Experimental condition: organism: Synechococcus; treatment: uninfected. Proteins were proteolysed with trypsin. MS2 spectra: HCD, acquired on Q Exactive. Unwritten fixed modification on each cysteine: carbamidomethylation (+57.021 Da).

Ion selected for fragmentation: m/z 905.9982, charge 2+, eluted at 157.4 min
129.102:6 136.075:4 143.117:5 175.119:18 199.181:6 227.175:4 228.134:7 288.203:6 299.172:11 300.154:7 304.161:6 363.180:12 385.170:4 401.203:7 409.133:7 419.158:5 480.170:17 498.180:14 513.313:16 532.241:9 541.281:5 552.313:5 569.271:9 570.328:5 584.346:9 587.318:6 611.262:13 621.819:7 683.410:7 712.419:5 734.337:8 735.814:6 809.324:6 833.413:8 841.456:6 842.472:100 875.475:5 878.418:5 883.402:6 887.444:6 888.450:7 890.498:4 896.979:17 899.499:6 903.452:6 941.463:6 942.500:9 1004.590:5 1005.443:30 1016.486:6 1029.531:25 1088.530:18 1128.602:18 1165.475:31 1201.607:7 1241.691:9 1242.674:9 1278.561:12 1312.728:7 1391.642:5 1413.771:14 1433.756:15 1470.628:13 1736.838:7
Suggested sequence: AGVAVTALVSTEQAPQLR
Posterior probability: 90%
Modified residues: none
Chemical formula: C78H135N23O26
Calculated monoisotopic mass: 1809.9949 Da
Mass error: -7.2 ppm
Cleavages seen: 14 of 17
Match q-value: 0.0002
Measured neutral mass: 1809.982 Da
Explained peaks: 175.12 -> y1 +R, 288.20 -> y2 +L, 513.31 -> y4 +PQ, 584.35 -> y5 +A, 712.42 -> y6 +Q, 841.46 -> y7 +E, 942.50 -> y8 +T, 1029.53 -> y9 +S, 1128.60 -> y10 +V, 1241.69 -> y11 +L, 1312.73 -> y12 +A, 1413.77 -> y13 +T, 228.13 -> b3 +AGV, 299.17 -> b4 +A, 570.33 -> b7 +VTA, 683.41 -> b8 +L, 552.31 -> b7-H2O